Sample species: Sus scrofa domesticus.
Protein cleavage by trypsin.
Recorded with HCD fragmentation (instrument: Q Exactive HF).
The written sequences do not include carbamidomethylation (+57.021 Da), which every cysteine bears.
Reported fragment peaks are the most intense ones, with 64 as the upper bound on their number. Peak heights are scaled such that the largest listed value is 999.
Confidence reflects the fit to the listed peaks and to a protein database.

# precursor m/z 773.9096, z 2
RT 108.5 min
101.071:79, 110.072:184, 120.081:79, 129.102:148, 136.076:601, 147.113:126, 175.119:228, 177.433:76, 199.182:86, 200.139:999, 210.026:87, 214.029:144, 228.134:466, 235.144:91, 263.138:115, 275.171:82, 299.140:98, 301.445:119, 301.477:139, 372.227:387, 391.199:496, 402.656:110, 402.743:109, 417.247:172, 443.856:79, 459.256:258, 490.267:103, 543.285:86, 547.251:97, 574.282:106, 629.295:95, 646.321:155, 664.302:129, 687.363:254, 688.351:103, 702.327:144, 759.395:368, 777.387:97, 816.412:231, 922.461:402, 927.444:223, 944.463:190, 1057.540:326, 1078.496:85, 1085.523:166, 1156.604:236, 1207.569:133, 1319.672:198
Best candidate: NIYVLQELDSPGAK, 0.99
Elemental formula: C69H111N17O23
Precursor mass error: +0.5 ppm
Share of listed intensity explained: 60%
Bond coverage: 11 of 13
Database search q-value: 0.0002
Peak labels:
101.071:79 = imm Q, 110.072:184 = unassigned, 120.081:79 = unassigned, 129.102:148 = y1-H2O, 136.076:601 = imm Y, 147.113:126 = y1, 175.119:228 = unassigned, 177.433:76 = unassigned, 199.182:86 = unassigned, 200.139:999 = a2, 210.026:87 = unassigned, 214.029:144 = unassigned, 228.134:466 = b2, 235.144:91 = YV-CO internal, 263.138:115 = YV internal, 275.171:82 = y3, 299.140:98 = unassigned, 301.445:119 = unassigned, 301.477:139 = unassigned, 372.227:387 = y4, 391.199:496 = b3, 402.656:110 = unassigned, 402.743:109 = unassigned, 417.247:172 = unassigned, 443.856:79 = unassigned, 459.256:258 = y5, 490.267:103 = b4, 543.285:86 = unassigned, 547.251:97 = unassigned, 574.282:106 = y6, 629.295:95 = unassigned, 646.321:155 = unassigned, 664.302:129 = unassigned, 687.363:254 = y7, 688.351:103 = unassigned, 702.327:144 = unassigned, 759.395:368 = unassigned, 777.387:97 = unassigned, 816.412:231 = y8, 922.461:402 = unassigned, 927.444:223 = y9-NH3, 944.463:190 = y9, 1057.540:326 = y10, 1078.496:85 = unassigned, 1085.523:166 = unassigned, 1156.604:236 = y11, 1207.569:133 = unassigned, 1319.672:198 = y12